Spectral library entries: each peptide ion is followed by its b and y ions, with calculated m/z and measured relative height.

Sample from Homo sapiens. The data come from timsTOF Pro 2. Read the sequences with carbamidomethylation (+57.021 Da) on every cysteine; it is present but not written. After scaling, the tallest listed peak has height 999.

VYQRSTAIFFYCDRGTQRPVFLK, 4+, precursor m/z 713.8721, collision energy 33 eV
260.197 : 620 = y2
603.386 : 645 = y5
688.854 : 682 = b11^2+
738.891 : 844 = y12^2+
806.416 : 248 = b7
820.422 : 999 = y13^2+
893.956 : 677 = y14^2+
919.500 : 335 = b8
967.491 : 490 = y15^2+
1066.568 : 459 = b9
1223.608 : 273 = b20^2+

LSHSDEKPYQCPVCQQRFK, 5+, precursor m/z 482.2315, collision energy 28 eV
294.181 : 848 = y2
353.703 : 654 = y5^2+
425.214 : 755 = b4
433.719 : 697 = y6^2+
483.253 : 690 = y7^2+
531.779 : 891 = y8^2+
540.241 : 65 = b5
578.341 : 999 = y4
611.795 : 884 = y9^2+
669.284 : 690 = b6
706.399 : 726 = y5
757.356 : 439 = y11^2+
797.379 : 402 = b7
851.372 : 273 = b14^2+
866.430 : 704 = y6
915.401 : 546 = b15^2+
965.499 : 395 = y7
1062.551 : 604 = y8
1147.526 : 410 = y18^2+

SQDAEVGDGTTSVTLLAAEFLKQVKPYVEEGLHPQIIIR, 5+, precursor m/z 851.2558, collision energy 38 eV
331.125 : 822 = b3
402.162 : 836 = b4
438.774 : 598 = y7^2+
531.205 : 999 = b5
630.273 : 530 = b6
687.294 : 428 = b7
739.482 : 326 = y6
802.321 : 761 = b8
876.541 : 632 = y7
1268.718 : 347 = y21^2+
1304.236 : 150 = y22^2+
1304.732 : 347 = y11
1663.917 : 129 = y14

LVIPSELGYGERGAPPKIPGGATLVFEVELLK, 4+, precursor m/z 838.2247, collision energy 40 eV
213.160 : 325 = b2
260.197 : 363 = y2
326.244 : 322 = b3
373.281 : 264 = y3
439.255 : 416 = y7^2+
502.324 : 302 = y4
601.392 : 132 = y5
639.371 : 217 = b6
721.886 : 255 = b14^2+
730.435 : 185 = y6
736.922 : 999 = y14^2+
793.464 : 354 = y15^2+
877.503 : 548 = y7
882.986 : 193 = b17^2+
939.528 : 422 = b18^2+
954.564 : 220 = y18^2+
972.540 : 176 = b9
976.571 : 182 = y8
1018.593 : 176 = y20^2+
1089.655 : 129 = y9
1131.118 : 167 = b23^2+
1161.165 : 296 = y22^2+
1187.660 : 185 = b24^2+
1189.676 : 407 = y23^2+
1190.703 : 199 = y10
1237.194 : 346 = b25^2+
1271.207 : 275 = y24^2+
1299.718 : 188 = y25^2+
1318.762 : 103 = y12
1375.783 : 138 = y13
1442.764 : 152 = b14
1472.836 : 270 = y14
1585.920 : 91 = y15

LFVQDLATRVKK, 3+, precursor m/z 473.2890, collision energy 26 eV
261.160 : 241 = b2
360.228 : 126 = b3
374.276 : 79 = y3
408.277 : 424 = y7^2+
465.790 : 211 = y8^2+
529.819 : 433 = y9^2+
530.377 : 133 = y4
579.354 : 999 = y10^2+
603.314 : 189 = b5
631.425 : 140 = y5
636.377 : 133 = b11^2+
652.888 : 743 = y11^2+
702.462 : 256 = y6
815.546 : 104 = y7
930.573 : 276 = y8
1058.632 : 97 = y9

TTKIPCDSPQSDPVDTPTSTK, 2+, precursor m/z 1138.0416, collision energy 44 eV
331.198 : 661 = b3
444.282 : 614 = b4
634.341 : 338 = y6
749.368 : 669 = y7
816.392 : 260 = b7
945.489 : 999 = y9
1459.691 : 252 = y14